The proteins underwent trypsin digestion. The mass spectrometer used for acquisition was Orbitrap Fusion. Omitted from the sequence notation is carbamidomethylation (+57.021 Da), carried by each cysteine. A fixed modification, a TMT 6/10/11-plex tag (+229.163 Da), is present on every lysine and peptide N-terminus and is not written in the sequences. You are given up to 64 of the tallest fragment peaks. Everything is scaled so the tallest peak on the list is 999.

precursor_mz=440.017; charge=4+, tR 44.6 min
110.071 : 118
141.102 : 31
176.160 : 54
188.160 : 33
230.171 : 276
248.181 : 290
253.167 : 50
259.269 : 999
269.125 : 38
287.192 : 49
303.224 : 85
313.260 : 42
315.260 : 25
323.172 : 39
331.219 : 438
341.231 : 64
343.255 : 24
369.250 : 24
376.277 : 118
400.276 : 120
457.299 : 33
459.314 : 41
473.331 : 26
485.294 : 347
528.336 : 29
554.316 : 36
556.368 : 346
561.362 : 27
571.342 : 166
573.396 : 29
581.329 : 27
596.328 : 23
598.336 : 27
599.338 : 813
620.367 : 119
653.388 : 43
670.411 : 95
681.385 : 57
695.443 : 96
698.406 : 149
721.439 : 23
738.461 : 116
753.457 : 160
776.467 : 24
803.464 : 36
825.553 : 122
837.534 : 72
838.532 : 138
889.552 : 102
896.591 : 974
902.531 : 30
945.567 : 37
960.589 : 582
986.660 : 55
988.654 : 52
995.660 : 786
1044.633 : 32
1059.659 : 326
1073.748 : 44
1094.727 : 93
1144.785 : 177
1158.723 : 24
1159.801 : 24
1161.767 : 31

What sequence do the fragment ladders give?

The 4+ precursor at m/z 440.017 corresponds to a neutral mass of 1756.039 Da.

The y ions, taken from the C-terminus, build up from water plus a proton (19.018):
y1 376.277: +357.259 = K(+229.16)
y3 620.367: +244.090 = tentatively M(+15.99) + P, order unknown
y4 776.467: +156.100 = R
y5 889.552: +113.085 = L/I
y6 960.589: +71.037 = A
y7 1059.659: +99.070 = V
y8 1158.723: +99.064 = V
Whole peptide (MH+) minus the last y ion: 598.32 = a gap that this step does not resolve

The b series is read from the N-terminus and starts from a proton (1.007):
b1 331.219: +330.212 = T with the terminal +229.16
b3 485.294: +154.075 = tentatively G + P, order unknown
b4 599.338: +114.044 = N
b5 698.406: +99.068 = V

Partial sequence: T<154.075>NVVALR<244.090>K. Mass does not tell L from I, so L stands for either.

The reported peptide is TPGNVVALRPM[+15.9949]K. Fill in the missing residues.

PG weighs 154.074, for the gap of 154.075.
PM[+15.9949] weighs 244.088, for the gap of 244.090.
The peptide's calculated mass is 1756.044 Da.

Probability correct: 99%
Peak annotations:
ion	m/z
y1	376.277
y3	620.367
y4	776.467
y5	889.552
y6	960.589
y7	1059.659
y8	1158.723
b1	331.219
b3	485.294
b4	599.338
b5	698.406
y2-CH4SO	459.314
y3-CH4SO	556.368
y5-CH4SO	825.553
y6-CH4SO	896.591
y7-CH4SO	995.660
y8-CH4SO	1094.727
b4-H2O	581.329
b5-NH3	681.385
a1	303.224
a2	400.276
a3	457.299
a4	571.342
a5	670.411
int(PGN)	269.125
int(ALR)	341.231
tag ion	230.171